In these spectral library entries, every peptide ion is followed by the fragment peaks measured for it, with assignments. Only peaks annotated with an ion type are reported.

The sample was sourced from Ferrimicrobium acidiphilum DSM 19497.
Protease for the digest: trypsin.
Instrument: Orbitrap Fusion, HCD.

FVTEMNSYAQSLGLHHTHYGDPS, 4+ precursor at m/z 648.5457
200.103 6 int(AQ)
203.103 76 y2
219.149 70 a2
231.098 29 int(TE)
247.144 31 b2
459.226 7 b4-H2O
477.235 13 b4
608.283 6 b5
610.782 15 y11 2+
667.320 11 y12 2+
675.274 11 y6
701.831 10 y13-H2O 2+
710.838 53 y13 2+
722.322 10 b6
765.867 13 y14-H2O 2+
766.354 40 y14-NH3 2+
774.866 35 y14 2+
776.327 9 y7
782.352 7 y21 3+
791.351 35 b7-H2O
801.379 13 y15-H2O 2+
809.355 31 b7
810.382 100 y15 2+
891.910 25 y16 2+
892.416 39 y16 2+ isotope
913.386 12 y8
935.432 28 y17 2+
954.413 7 b8-H2O
955.391 6 b8-NH3
972.409 7 b8
983.944 12 y18-NH3 2+
992.462 12 y18 2+
1049.466 10 y19-NH3 2+
1050.449 12 y9
1057.975 32 y19 2+
1220.552 12 y11
Reliability: almost certain, 99%